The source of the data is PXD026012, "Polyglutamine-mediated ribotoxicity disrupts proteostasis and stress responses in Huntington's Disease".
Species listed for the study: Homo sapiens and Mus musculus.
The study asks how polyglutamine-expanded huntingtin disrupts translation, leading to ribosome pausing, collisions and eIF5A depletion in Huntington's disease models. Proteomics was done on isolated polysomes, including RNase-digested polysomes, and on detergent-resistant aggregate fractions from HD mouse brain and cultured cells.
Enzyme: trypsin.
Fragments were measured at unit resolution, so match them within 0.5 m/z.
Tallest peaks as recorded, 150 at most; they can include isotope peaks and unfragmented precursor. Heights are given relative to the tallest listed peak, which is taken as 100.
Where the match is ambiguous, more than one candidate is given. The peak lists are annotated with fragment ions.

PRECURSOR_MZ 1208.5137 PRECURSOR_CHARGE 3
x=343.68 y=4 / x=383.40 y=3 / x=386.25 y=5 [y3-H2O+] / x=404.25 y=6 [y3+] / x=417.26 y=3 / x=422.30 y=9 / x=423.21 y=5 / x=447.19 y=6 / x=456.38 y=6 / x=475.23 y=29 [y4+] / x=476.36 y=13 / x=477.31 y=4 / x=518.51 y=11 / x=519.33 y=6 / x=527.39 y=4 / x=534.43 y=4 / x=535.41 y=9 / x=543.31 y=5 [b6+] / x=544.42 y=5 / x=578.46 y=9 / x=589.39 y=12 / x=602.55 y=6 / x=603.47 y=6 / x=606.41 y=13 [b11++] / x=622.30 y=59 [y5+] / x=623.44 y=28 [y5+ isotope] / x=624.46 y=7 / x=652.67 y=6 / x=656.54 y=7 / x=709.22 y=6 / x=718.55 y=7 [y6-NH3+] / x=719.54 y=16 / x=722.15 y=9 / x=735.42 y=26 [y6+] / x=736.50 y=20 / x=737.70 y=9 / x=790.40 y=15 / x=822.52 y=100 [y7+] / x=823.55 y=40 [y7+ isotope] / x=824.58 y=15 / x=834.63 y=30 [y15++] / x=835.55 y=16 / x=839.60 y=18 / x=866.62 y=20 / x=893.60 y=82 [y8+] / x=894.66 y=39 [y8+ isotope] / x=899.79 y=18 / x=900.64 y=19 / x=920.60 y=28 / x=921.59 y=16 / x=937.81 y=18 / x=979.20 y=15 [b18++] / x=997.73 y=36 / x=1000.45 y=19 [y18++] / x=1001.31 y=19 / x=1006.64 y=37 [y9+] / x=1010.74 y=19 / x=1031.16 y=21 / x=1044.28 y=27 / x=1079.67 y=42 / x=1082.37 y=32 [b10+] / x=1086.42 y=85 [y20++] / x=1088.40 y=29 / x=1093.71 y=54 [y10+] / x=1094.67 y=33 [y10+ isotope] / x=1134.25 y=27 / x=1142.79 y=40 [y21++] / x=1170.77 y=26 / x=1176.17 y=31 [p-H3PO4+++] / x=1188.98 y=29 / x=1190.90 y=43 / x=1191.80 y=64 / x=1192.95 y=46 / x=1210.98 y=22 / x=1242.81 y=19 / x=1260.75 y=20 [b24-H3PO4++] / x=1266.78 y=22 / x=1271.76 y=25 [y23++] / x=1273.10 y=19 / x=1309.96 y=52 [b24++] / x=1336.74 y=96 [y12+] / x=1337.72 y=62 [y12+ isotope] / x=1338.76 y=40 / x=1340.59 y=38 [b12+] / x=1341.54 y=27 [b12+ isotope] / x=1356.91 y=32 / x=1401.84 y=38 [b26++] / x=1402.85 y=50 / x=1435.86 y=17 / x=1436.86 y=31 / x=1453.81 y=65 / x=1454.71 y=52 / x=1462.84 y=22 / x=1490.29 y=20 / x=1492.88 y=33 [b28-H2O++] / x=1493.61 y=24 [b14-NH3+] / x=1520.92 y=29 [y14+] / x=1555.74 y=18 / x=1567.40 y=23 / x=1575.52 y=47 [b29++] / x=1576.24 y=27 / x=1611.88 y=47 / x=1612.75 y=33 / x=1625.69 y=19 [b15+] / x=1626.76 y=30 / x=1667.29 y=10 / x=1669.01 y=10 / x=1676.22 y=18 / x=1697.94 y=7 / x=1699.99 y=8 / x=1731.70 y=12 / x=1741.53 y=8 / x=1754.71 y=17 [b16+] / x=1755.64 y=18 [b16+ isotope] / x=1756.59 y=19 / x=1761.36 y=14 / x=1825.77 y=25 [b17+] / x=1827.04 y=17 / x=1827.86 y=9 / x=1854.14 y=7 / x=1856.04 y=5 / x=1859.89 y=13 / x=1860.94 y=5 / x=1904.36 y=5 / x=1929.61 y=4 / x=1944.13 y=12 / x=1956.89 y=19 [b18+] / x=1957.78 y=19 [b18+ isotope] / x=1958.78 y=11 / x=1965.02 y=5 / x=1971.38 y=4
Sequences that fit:
1. ALGGEDS(ph)ENEEELGDEAMM(ox)ALDQSLASLFAEQK (possible)
2. ALGGEDS(ph)ENEEELGDEAM(ox)MALDQSLASLFAEQK (unlikely)
Same sequence; the site is what is uncertain.
Neutral mass: 3622.519 Da